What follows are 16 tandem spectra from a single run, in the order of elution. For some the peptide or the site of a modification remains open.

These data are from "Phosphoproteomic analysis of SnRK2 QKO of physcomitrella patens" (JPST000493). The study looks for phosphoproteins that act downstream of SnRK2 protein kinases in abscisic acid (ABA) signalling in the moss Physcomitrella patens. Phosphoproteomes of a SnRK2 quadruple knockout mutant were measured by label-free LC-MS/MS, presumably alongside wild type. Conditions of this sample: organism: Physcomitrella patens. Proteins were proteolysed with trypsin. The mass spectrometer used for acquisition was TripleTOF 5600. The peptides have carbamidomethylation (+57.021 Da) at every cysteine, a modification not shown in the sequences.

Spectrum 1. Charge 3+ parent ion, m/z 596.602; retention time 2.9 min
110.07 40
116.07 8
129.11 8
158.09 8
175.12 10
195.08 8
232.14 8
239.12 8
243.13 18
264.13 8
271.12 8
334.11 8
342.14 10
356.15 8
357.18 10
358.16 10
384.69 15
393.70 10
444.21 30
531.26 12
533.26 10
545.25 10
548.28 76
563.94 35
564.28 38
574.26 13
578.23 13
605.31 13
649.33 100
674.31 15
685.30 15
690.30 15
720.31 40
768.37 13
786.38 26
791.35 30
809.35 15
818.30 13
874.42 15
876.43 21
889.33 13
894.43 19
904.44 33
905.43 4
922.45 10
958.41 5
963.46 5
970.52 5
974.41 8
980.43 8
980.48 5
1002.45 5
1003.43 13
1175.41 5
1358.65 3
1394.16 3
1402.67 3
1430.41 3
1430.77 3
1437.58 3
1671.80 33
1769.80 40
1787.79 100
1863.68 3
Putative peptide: RMSS[Phospho]FEALHTATNSR (0.50) / RMS[Phospho]SFEALHTATNSR (0.45)
These differ only in where the modification sits.
Marked peaks for the first candidate:
110.07: immonium H
158.09: y(1)-NH3
239.12: internal HT
358.16: b(3)-NH3
384.69: y(7)-H2O(2+)
393.70: y(7)(2+)
444.21: b(4)-H3PO4
548.28: y(5)
563.94: prec-H3PO4(3+)
649.33: y(6)
720.31: b(6)-H3PO4
768.37: y(7)-H2O
786.38: y(7)
791.35: b(7)-H3PO4
818.30: b(6)
889.33: b(7)
904.44: b(8)-H3PO4
970.52: y(9)
1402.67: y(13)-H3PO4
1787.79: prec

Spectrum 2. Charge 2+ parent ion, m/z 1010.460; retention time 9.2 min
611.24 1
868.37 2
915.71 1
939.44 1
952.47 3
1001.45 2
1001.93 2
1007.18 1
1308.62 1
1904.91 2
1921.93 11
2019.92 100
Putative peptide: RS[Phospho]STVTSESNTVNSFAPR (0.20) / RSS[Phospho]TVTSESNTVNSFAPR (0.20) / RSST[Phospho]VTSESNTVNSFAPR (0.10)
These differ only in where the modification sits.
Marked peaks for the first candidate:
611.24: b(5)
1001.45: prec-H2O(2+)
1001.93: prec-NH3(2+)
1308.62: y(12)
2019.92: prec

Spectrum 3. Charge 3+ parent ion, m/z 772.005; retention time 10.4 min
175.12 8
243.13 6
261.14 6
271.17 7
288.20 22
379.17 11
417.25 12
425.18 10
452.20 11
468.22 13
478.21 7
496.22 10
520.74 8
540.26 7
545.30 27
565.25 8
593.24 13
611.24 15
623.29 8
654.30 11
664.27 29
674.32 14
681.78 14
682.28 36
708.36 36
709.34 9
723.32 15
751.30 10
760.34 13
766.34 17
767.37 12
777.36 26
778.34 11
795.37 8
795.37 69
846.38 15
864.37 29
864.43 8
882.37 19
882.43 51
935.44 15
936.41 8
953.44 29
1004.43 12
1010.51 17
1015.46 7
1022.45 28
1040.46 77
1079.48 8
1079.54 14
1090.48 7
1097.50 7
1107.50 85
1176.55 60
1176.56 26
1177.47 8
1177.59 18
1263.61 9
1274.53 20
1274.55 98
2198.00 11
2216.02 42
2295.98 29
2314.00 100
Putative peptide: ETGHADAISASPS[Phospho]QSSYQELR (0.75) / ETGHADAISASPSQS[Phospho]SYQELR (0.15) / ETGHADAISASPSQSS[Phospho]YQELR (0.10)
These differ only in where the modification sits.
Marked peaks for the first candidate:
175.12: y(1)
271.17: y(2)-NH3
288.20: y(2)
417.25: y(3)
425.18: b(4)
468.22: b(10)-H2O(2+)
478.21: b(5)-H2O
496.22: b(5)
520.74: b(11)(2+)
540.26: y(9)-H3PO4(2+)
545.30: y(4)
593.24: b(6)-H2O
611.24: b(6)
664.27: b(7)-H2O
682.28: b(7)
708.36: y(5)
751.30: b(15)-H2O(2+)
760.34: y(13)(2+)
766.34: prec-NH3(3+)
767.37: a(8)
777.36: b(8)-H2O
795.37: b(8)
864.37: b(9)-H2O
864.43: y(7)-H2O
882.43: y(7)
936.41: y(17)-H2O(2+)
953.44: b(10)
1022.45: b(11)-H2O
1040.46: b(11)
1176.56: y(10)-H3PO4
1177.47: y(9)
1263.61: y(11)-H3PO4
1274.55: y(10)
2314.00: prec

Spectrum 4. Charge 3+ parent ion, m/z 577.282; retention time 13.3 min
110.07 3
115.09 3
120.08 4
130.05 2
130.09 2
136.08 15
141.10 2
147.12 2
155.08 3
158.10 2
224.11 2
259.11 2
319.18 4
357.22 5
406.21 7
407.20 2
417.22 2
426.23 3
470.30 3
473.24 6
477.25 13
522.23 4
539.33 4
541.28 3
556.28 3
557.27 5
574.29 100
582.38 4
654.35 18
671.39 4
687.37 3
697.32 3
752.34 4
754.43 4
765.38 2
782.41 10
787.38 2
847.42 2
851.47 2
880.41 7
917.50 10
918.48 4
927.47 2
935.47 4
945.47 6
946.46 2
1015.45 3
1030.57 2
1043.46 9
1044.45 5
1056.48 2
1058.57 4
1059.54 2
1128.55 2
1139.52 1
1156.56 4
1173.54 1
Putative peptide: LSRIS[Phospho]DQYLPASGSR (0.90) / LS[Phospho]RISDQYLPASGSR (0.05)
These differ only in where the modification sits.
Mods: phosphorylation on S5
Marked peaks for the first candidate:
136.08: immonium Y
158.10: y(1)-NH3
319.18: y(3)
357.22: b(3)
406.21: y(4)
417.22: y(8)-NH3(2+)
470.30: b(4)
473.24: b(8)-H3PO4(2+)
477.25: y(5)
522.23: b(8)(2+)
539.33: b(5)-H3PO4
556.28: y(6)-H2O
557.27: y(6)-NH3
574.29: y(6)
654.35: b(6)-H3PO4
687.37: y(7)
697.32: b(12)-H2O(2+)
752.34: b(6)
782.41: b(7)-H3PO4
880.41: b(7)
945.47: b(8)-H3PO4
1043.46: b(8)
1058.57: b(9)-H3PO4
1128.55: a(9)
1139.52: b(9)-NH3
1156.56: b(9)

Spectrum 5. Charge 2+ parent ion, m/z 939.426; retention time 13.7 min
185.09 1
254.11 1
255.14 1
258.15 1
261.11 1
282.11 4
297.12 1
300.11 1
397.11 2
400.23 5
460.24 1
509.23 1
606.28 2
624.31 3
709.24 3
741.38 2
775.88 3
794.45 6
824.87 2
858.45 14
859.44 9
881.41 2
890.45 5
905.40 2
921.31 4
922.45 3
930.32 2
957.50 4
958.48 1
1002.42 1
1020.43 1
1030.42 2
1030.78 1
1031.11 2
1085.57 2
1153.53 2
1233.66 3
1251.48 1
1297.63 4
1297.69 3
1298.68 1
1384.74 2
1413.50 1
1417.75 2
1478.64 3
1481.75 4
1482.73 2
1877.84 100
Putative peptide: TQS[Phospho]PSPDQVPTM[Oxidation]IPQR (0.85)
Mods: phosphorylation on S3 and oxidation on M12
Marked peaks:
397.11: b(3)
400.23: y(3)
741.38: y(13)(2+)
775.88: y(14)-H3PO4(2+)
794.45: y(7)-CH4SO
824.87: y(14)(2+)
858.45: y(7)
890.45: prec-H3PO4(2+)
957.50: y(8)
1085.57: y(9)
1233.66: y(11)-CH4SO
1297.63: y(11)
1417.75: y(13)-CH4SO
1478.64: b(13)
1481.75: y(13)
1877.84: prec

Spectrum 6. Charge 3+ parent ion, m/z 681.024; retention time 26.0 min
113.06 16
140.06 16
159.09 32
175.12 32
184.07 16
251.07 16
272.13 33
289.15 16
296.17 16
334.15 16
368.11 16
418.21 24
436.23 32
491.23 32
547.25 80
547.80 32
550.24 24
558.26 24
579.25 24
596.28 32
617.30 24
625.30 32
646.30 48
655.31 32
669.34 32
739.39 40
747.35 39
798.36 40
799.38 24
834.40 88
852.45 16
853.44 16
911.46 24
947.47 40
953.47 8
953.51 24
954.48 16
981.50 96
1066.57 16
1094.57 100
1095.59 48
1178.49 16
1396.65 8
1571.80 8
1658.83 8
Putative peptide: [Gln->pyro-Glu]-QIAASLREELLSTVEENR (0.90)
Mods: cyclisation to pyroglutamate on the N-terminus
Marked peaks:
175.12: y(1)
272.13: y(2)-NH3
418.21: y(3)
547.25: y(4)
547.80: b(10)(2+)
646.30: y(5)
739.39: b(14)-NH3(2+)
834.40: y(7)
852.45: b(8)
947.47: y(8)
981.50: b(9)
1094.57: b(10)

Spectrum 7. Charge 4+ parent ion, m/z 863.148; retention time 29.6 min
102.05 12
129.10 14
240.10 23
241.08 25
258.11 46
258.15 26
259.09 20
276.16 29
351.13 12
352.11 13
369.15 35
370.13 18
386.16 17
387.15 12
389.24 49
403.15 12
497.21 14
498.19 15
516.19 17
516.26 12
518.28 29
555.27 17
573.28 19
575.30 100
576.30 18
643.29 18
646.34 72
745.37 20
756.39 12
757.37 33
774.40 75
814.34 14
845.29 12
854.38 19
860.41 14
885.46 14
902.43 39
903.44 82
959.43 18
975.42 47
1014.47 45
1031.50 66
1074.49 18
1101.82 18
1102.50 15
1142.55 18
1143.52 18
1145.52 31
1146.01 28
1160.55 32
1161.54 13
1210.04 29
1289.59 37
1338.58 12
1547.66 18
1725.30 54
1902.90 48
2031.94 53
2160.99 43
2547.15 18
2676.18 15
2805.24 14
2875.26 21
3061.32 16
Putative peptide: KEDTVTADDVSGAKEEQVEEEEQEQAGEIEK (0.99)
Mods: none
Marked peaks:
102.05: immonium E
129.10: y(1)-H2O
240.10: internal EQ-H2O
258.11: internal EQ
258.15: b(2)
259.09: internal EE
276.16: y(2)
387.15: internal EEQ
389.24: y(3)
516.26: y(9)(2+)
518.28: y(4)
555.27: b(5)-H2O
573.28: b(5)
575.30: y(5)
646.34: y(6)
745.37: b(7)
756.39: y(7)-H2O
757.37: y(7)-NH3
774.40: y(7)
860.41: b(8)
902.43: b(17)(2+)
903.44: y(8)
975.42: b(9)
1014.47: y(9)-NH3
1031.50: y(9)
1074.49: b(10)
1101.82: b(30)(3+)
1142.55: y(10)-H2O
1143.52: b(11)-H2O
1145.52: b(21)(2+)
1160.55: y(10)
1161.54: b(11)
1210.04: b(22)(2+)
1289.59: b(13)
1338.58: b(24)(2+)
1547.66: y(13)
1902.90: b(18)
2031.94: b(19)
2160.99: b(20)
2547.15: b(23)
2676.18: b(24)
2875.26: b(26)
3061.32: b(28)

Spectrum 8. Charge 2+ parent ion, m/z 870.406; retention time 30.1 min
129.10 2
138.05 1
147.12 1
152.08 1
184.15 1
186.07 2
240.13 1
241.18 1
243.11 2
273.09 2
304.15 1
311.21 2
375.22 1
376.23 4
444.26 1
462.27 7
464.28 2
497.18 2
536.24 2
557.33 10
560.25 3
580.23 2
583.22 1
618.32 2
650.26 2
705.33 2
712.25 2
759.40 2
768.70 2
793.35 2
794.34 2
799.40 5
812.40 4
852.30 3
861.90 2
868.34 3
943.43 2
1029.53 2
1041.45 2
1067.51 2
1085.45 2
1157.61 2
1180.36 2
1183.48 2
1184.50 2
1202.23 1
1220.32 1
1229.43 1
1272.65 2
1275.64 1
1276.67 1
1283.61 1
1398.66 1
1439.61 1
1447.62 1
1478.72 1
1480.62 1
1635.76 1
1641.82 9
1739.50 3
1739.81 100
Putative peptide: KATS[Phospho]DEGVLSDPLAEK (0.55) / KAT[Phospho]SDEGVLSDPLAEK (0.35)
These differ only in where the modification sits.
Marked peaks for the first candidate:
129.10: y(1)-H2O
557.33: y(5)
583.22: b(5)
712.25: b(6)
759.40: y(7)
861.90: prec-NH3(2+)
868.34: b(8)
1157.61: y(11)
1183.48: b(11)
1272.65: y(12)
1439.61: y(13)
1447.62: b(14)-NH3
1739.81: prec

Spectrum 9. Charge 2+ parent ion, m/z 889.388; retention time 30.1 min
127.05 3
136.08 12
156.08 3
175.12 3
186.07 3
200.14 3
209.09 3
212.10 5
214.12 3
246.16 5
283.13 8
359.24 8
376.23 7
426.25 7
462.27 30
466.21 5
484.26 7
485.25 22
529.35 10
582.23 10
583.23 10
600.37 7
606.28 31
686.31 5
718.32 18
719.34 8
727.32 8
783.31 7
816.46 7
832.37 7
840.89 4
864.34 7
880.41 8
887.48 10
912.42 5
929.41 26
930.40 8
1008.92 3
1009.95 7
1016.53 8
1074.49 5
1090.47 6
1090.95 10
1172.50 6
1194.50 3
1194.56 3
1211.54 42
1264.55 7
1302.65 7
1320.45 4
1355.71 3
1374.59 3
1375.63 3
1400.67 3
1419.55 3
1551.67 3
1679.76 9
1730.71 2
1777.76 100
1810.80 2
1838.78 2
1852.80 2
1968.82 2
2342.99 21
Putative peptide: GASYS[Phospho]DTEASEAAVIAR (0.55) / GAS[Phospho]YSDTEASEAAVIAR (0.15) / GASYSDT[Phospho]EASEAAVIAR (0.10) / GASY[Phospho]SDTEASEAAVIAR (0.10)
These differ only in where the modification sits.
Marked peaks for the first candidate:
136.08: immonium Y
175.12: y(1)
246.16: y(2)
359.24: y(3)
529.35: y(5)
816.46: y(8)
864.34: b(9)-H3PO4
887.48: y(9)
1016.53: y(10)
1320.45: b(13)
1419.55: b(14)
1777.76: prec

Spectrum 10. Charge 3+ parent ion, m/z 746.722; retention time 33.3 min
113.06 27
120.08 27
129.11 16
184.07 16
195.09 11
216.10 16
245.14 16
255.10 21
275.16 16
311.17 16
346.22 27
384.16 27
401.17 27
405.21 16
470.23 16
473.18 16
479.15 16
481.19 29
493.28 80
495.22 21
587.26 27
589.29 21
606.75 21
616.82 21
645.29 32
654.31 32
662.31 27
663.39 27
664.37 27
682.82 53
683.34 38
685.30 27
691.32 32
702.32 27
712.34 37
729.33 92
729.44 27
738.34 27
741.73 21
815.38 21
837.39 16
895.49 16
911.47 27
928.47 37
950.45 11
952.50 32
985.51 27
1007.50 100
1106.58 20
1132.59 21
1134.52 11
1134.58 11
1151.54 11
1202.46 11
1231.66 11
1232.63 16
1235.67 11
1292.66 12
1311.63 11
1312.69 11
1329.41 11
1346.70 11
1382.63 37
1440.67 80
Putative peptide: SQNADSVLIGFVGGTEGIFAQK (0.90)
Mods: none
Marked peaks:
216.10: b(2)
401.17: b(4)
493.28: y(4)
663.39: y(6)
702.32: b(7)
815.38: b(8)
928.47: b(9)
985.51: b(10)
1007.50: y(10)
1106.58: y(11)
1132.59: b(11)
1292.66: y(13)-H2O

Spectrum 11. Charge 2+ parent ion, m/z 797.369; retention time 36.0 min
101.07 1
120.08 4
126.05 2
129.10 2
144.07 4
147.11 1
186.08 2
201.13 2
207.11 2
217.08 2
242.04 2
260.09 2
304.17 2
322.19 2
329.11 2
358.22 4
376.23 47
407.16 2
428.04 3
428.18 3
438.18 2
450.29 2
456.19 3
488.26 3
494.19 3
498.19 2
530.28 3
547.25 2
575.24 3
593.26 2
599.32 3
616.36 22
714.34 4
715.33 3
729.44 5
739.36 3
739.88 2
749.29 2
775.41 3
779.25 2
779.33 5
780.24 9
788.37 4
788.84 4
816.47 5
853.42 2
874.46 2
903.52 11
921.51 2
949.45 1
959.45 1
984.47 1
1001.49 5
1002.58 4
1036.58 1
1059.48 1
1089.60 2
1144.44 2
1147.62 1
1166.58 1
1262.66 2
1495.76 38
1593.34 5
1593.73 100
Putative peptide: FSDGSVSSLPS[Phospho]FRK (0.99)
Mods: phosphorylation on S11
Marked peaks:
120.08: immonium F
129.10: y(1)-H2O
147.11: y(1)
207.11: a(2)
260.09: internal SDG
407.16: b(4)
450.29: y(3)
494.19: b(5)
575.24: b(6)-H2O
593.26: b(6)
616.36: y(5)-H3PO4
714.34: y(5)
715.33: y(13)-NH3(2+)
729.44: y(6)-H3PO4
788.37: prec-H2O(2+)
788.84: prec-NH3(2+)
816.47: y(7)-H3PO4
903.52: y(8)-H3PO4
959.45: b(10)-H2O
984.47: y(8)-NH3
1001.49: y(8)
1002.58: y(9)-H3PO4
1089.60: y(10)-H3PO4
1144.44: b(11)
1593.73: prec

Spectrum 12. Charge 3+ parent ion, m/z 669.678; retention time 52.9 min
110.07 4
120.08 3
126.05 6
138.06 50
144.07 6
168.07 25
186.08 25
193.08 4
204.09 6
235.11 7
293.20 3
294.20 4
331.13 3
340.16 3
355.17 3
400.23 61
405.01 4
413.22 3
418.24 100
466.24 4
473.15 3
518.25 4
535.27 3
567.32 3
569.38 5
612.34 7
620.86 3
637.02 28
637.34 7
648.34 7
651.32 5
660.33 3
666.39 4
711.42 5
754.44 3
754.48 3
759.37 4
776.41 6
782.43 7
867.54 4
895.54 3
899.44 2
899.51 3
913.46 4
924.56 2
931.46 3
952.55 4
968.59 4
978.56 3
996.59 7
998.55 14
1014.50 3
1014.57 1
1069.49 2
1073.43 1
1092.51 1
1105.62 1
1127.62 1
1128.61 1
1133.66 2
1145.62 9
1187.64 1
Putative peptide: unidentified

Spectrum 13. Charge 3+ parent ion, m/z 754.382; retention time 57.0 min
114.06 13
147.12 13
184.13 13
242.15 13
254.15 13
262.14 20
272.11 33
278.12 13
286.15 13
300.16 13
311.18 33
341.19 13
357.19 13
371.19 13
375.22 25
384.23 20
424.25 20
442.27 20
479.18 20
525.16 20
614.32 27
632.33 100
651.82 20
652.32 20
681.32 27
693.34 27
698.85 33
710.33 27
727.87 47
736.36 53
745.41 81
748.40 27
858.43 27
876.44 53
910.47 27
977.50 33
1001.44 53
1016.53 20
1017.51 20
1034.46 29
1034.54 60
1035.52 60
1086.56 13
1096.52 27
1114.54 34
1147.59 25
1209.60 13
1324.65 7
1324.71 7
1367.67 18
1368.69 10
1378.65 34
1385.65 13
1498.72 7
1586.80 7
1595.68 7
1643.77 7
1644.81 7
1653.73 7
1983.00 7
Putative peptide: AVASISAGNDDLIGTMIADAIDK (0.99)
Mods: none
Marked peaks:
242.15: b(3)
262.14: y(2)
300.16: internal IAD
311.18: b(4)-H2O
371.19: internal IADA
375.22: y(3)
424.25: b(5)-H2O
442.27: b(5)
614.32: y(6)-H2O
632.33: y(6)
745.41: y(7)
858.43: y(8)-H2O
876.44: y(8)
977.50: y(9)
1001.44: b(11)
1017.51: y(10)-NH3
1034.54: y(10)
1086.56: y(22)-H2O(2+)
1096.52: b(12)-H2O
1114.54: b(12)
1147.59: y(11)
1209.60: b(13)-H2O
1367.67: b(15)-H2O
1498.72: b(16)-H2O
1586.80: y(15)-H2O
1643.77: y(16)-H2O
1983.00: b(21)-NH3

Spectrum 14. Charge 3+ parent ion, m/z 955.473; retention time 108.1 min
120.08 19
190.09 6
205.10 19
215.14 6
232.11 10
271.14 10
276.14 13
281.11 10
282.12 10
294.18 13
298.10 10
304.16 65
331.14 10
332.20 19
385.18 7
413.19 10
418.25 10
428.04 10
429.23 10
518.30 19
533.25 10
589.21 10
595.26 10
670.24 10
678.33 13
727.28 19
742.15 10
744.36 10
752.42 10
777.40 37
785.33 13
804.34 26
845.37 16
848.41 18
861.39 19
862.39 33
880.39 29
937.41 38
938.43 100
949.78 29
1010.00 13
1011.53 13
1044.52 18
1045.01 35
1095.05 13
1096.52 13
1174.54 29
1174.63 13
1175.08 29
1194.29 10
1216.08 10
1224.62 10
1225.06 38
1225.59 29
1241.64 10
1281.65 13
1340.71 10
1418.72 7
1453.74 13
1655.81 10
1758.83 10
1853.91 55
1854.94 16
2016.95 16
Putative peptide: GFVLTCVAYPTSDLVIETHKEEDLQ (0.90)
Mods: only the fixed ones
Marked peaks:
120.08: immonium F
205.10: b(2)
304.16: b(3)
331.14: internal CVA
518.30: b(5)
678.33: b(6)
777.40: b(7)
949.78: prec-NH3(3+)
1044.52: y(18)(2+)
1216.08: y(21)-NH3(2+)
1453.74: y(12)
1655.81: y(14)
1853.91: y(16)
2016.95: y(17)

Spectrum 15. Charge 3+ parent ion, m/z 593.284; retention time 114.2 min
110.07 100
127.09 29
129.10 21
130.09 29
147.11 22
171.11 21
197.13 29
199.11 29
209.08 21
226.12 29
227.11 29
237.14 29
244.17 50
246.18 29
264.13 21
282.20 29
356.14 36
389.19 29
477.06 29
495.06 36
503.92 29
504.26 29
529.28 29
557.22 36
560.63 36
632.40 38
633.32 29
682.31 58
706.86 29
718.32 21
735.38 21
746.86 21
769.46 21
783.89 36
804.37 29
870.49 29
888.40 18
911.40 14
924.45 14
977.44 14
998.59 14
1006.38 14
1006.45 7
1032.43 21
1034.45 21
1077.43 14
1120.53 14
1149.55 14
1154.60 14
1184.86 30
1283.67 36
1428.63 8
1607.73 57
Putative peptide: LGPEES[Phospho]SGATHVSTVVK (0.45) / LGPEESS[Phospho]GATHVSTVVK (0.35) / LGPEESSGAT[Phospho]HVSTVVK (0.15)
These differ only in where the modification sits.
Marked peaks for the first candidate:
110.07: immonium H
129.10: y(1)-H2O
147.11: y(1)
171.11: b(2)
246.18: y(2)
356.14: internal PEE
560.63: prec-H3PO4(3+)
632.40: y(6)
682.31: b(7)-H3PO4
706.86: y(14)-H3PO4(2+)
769.46: y(7)
783.89: y(16)-H3PO4(2+)
804.37: y(15)(2+)
911.40: b(10)-H3PO4
1154.60: y(12)-H3PO4
1283.67: y(13)-H3PO4
1607.73: y(15)

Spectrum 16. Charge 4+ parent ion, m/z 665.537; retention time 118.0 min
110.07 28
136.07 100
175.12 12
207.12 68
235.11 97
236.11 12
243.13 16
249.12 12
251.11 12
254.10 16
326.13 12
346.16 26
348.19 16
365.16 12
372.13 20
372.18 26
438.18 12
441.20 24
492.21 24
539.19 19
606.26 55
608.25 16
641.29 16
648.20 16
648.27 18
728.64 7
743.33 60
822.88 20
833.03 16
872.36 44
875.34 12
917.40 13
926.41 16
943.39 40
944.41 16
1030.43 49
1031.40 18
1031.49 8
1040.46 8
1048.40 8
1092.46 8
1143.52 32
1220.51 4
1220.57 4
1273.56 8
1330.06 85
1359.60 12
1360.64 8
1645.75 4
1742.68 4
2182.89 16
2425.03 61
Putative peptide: YALEPHHS[Phospho]PSTSELSAEHNGMER (0.90) / YALEPHHSPS[Phospho]TSELSAEHNGMER (0.05)
These differ only in where the modification sits.
Mods: phosphorylation on S8
Marked peaks for the first candidate:
110.07: immonium H
175.12: y(1)
235.11: b(2)
243.13: internal LE
348.19: b(3)
372.18: internal PHH
606.26: y(5)
743.33: y(6)
822.88: y(15)(2+)
872.36: y(7)
943.39: y(8)
1030.43: y(9)
1143.52: y(10)
1330.06: prec(2+)
1359.60: y(12)
2182.89: y(19)
2425.03: y(21)